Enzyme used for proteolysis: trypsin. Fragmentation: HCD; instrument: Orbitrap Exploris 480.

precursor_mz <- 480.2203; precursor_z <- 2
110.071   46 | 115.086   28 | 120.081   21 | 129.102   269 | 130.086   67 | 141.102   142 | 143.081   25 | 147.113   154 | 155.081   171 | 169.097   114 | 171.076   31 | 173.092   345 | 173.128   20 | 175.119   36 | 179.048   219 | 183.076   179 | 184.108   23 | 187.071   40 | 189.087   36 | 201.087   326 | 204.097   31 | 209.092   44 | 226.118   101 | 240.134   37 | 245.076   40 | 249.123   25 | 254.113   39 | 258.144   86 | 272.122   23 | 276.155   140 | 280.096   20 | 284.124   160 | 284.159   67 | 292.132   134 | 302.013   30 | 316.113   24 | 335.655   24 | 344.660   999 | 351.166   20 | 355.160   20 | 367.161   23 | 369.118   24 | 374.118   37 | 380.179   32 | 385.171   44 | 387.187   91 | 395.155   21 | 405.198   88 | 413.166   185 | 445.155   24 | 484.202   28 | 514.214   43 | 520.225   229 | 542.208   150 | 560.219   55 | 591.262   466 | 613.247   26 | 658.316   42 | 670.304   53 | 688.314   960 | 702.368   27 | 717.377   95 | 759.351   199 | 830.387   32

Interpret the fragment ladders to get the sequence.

Given a precursor m/z of 480.2203 and a charge of 2+, the neutral mass equals 958.426 Da.

From the C-terminus, the y series, with water plus one proton (19.018) as its origin:
y1 147.113: +128.095 = K
y2 276.155: +129.042 = E
y3 405.198: +129.043 = E
y4 520.225: +115.027 = D
y5 591.262: +71.037 = A
y6 688.314: +97.052 = P
y7 759.351: +71.037 = A
y8 830.387: +71.036 = A
Last y ion to whole peptide (MH+): 129.05 = E

b ladder as read from the N-terminus, with a proton (1.007) as the base:
b2 201.087: +200.080 = a gap that could be A + E
b3 272.122: +71.035 = A

Match = EAAPADEEK, mass (calc.) = 958.424 Da.

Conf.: 0.99
Assignments:
* 115.086 = int(AA-CO)
* 129.102 = y1-H2O
* 130.086 = y1-NH3
* 141.102 = int(AP-CO)
* 143.081 = int(AA)
* 147.113 = y1
* 169.097 = int(AP)
* 173.092 = a2
* 183.076 = b2-H2O
* 187.071 = int(AD)
* 201.087 = b2
* 240.134 = int(AAP)
* 245.076 = int(DE)
* 254.113 = b3-H2O
* 258.144 = y2-H2O
* 272.122 = b3
* 276.155 = y2
* 284.124 = int(PAD)
* 316.113 = int(ADE)
* 335.655 = y6-H2O++
* 344.660 = y6++
* 351.166 = b4-H2O
* 355.160 = int(APAD)
* 374.118 = int(DEE)
* 380.179 = y7++
* 387.187 = y3-H2O
* 405.198 = y3
* 413.166 = int(PADE)
* 445.155 = int(ADEE)
* 520.225 = y4
* 542.208 = int(PADEE)
* 591.262 = y5
* 670.304 = y6-H2O
* 688.314 = y6
* 759.351 = y7
* 830.387 = y8